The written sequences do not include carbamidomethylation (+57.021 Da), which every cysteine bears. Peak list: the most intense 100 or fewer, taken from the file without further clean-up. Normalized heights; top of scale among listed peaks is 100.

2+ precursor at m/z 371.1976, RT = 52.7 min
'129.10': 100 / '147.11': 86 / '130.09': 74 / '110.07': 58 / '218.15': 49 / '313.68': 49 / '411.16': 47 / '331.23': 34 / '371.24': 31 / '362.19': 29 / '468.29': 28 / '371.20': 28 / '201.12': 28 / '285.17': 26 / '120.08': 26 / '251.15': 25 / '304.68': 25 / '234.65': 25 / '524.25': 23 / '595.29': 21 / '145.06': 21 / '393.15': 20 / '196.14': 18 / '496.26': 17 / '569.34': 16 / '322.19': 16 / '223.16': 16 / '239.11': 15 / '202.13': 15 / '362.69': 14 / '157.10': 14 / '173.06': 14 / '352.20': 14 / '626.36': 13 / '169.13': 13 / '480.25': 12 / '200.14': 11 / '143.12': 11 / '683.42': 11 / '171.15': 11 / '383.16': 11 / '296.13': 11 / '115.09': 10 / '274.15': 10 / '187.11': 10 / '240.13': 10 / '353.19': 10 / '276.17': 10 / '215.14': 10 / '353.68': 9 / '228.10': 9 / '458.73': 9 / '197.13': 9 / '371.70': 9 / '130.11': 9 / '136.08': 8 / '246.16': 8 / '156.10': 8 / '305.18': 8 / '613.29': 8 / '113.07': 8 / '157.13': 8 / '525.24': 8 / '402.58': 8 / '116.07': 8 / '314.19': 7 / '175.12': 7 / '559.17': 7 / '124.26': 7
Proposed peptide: DGTHIAK - 99%
Modifications: none
Chemical formula: C31H52N10O11
Neutral mass: 740.381 Da
Residues the ladder does not order: none
Explained peaks: 129.10 y1-H2O | 147.11 y1 | 130.09 y1-NH3 | 110.07 immonium H | 218.15 y2 | 313.68 y6++ | 411.16 b4 | 331.23 y3 | 362.19 p-H2O++ | 468.29 y4 | 371.20 p++ | 201.12 y2-NH3 | 285.17 y5++ | 251.15 internal HI | 304.68 y6-H2O++ | 234.65 y4++ | 524.25 b5 | 595.29 b6 | 145.06 a2 | 393.15 b4-H2O | 496.26 a5 | 569.34 y5 | 322.19 internal HIA | 223.16 internal HI-CO | 239.11 internal TH | 362.69 p-NH3++ | 173.06 b2 | 352.20 internal THI | 626.36 y6 | 200.14 y2-H2O | 383.16 a4 | 296.13 internal GTH | 276.17 y5-H2O++ | 371.70 p++ isotope | 130.11 y1-H2O isotope | 305.18 y6-H2O++ isotope | 314.19 y6++ isotope

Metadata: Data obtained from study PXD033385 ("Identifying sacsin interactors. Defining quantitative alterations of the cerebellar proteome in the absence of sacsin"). The study's record names Homo sapiens and Mus musculus. Recorded for this sample: strain: C57BL/6; material: cerebellum; genotype: wild type; extract: whole tissue lysate (8 M urea); method: Orbitrap Exploris 480. Digest: trypsin. Precursor fragmentation: HCD.